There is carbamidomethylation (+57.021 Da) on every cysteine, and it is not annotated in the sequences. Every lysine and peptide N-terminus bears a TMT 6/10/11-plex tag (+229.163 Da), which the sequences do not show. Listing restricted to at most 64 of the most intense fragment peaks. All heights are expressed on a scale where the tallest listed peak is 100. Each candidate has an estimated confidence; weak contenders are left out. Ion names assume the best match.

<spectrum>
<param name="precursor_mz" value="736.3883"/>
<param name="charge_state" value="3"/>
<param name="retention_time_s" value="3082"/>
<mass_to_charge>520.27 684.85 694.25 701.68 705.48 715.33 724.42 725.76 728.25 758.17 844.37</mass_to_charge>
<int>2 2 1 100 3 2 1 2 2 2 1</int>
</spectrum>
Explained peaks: b12(2+) = 705.48 | b5 = 758.17
Assignment: NGPPYPQGAGQLDYGSK
Confidence: weak, 60%
Precursor neutral mass: 2206.143 Da

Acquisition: Taxon: Mus musculus. The protein sample was treated with trypsin for digestion. Fragmented by CID. Fragment tolerance: 0.5 m/z.